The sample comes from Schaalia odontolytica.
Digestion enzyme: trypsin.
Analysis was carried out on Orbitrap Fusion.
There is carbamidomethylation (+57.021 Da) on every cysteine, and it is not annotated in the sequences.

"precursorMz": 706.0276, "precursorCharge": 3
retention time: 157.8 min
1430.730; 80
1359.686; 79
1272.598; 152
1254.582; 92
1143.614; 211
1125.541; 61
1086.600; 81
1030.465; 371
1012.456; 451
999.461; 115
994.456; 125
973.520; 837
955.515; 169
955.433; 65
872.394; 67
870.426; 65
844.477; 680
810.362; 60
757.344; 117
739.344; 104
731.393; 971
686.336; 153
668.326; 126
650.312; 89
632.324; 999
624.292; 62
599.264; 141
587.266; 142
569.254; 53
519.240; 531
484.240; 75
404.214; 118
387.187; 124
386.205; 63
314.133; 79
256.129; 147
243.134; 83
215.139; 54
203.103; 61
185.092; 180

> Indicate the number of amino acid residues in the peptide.
A total of 20 residues.

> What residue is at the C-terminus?
K, that is, lysine.

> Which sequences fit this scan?
TTAPDTVADTGIELVIDQEK, probability 99%

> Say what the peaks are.
| m/z | ion |
|---|---|
| 185.092 | b2-H2O |
| 203.103 | b2 |
| 215.139 | int IE-CO |
| 243.134 | int IE |
| 256.129 | b3-H2O |
| 314.133 | int PDT |
| 386.205 | y3-H2O |
| 387.187 | y3-NH3 |
| 404.214 | y3 |
| 484.240 | int PDTVA |
| 519.240 | y4 |
| 569.254 | b6-H2O |
| 587.266 | b6 |
| 599.264 | int PDTVAD |
| 632.324 | y5 |
| 668.326 | b7-H2O |
| 686.336 | b7 |
| 731.393 | y6 |
| 844.477 | y7 |
| 872.394 | b9 |
| 955.433 | b10-H2O |
| 955.515 | y8-H2O |
| 973.520 | y8 |
| 1012.456 | b11-H2O |
| 1030.465 | b11 |
| 1086.600 | y9 |
| 1125.541 | b12-H2O |
| 1143.614 | y10 |
| 1254.582 | b13-H2O |
| 1272.598 | b13 |
| 1359.686 | y12 |
| 1430.730 | y13 |

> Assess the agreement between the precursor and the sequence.
The calculated m/z equals 706.0267; accordingly, the error equals +1.3 ppm.

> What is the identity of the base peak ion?
Peak at m/z 632.324, assigned y5: the last 5 residues (IDQEK), charge 1+.

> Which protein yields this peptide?
Uncharacterized protein (APY09_09360, A0A0V8RQ75), residues 73 to 92.

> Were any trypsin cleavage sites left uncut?
None were missed.